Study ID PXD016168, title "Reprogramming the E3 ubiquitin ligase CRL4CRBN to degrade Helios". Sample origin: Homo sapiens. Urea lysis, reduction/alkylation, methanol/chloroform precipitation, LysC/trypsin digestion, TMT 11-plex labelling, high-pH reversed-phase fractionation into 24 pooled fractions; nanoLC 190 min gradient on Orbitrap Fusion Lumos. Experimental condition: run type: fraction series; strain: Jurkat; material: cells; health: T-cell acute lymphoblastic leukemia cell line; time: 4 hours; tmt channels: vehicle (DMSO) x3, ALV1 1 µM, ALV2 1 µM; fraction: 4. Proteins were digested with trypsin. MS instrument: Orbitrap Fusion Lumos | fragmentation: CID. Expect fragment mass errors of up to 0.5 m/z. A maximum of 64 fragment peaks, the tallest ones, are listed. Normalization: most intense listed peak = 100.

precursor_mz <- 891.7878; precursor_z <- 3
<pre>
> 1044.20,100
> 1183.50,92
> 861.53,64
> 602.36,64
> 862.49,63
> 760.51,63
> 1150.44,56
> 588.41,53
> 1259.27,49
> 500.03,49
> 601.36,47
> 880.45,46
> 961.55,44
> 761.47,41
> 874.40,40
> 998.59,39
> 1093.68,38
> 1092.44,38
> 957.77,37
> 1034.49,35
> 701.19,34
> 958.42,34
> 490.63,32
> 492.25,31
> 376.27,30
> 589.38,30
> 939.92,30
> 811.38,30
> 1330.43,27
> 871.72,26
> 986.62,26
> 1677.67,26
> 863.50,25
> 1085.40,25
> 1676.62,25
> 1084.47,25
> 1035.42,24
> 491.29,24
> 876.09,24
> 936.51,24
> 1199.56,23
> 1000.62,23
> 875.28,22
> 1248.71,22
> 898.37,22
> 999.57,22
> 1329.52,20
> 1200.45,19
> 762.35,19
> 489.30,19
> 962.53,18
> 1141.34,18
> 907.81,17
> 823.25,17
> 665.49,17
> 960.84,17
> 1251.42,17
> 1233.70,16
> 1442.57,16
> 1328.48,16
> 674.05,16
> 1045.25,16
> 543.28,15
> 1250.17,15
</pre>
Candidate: [TMT6plex]-FDFTASGEDELSFHTGDVLK[TMT6plex] - very strong, 99%
Calculated mass: 2672.3376 Da | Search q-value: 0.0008
Explained peaks:
y1: 376.27
y2: 489.30
b2: 492.25
y7^2+: 500.03
y3: 588.41
y5: 760.51
b5: 811.38
y6: 861.53
b6-H2O: 880.45
b6: 898.37
b15^2+: 957.77
y7: 998.59
y7 isotope: 999.57
b17-H2O^2+: 1034.49
b8: 1084.47
b9: 1199.56
b9 isotope: 1200.45
b10: 1328.48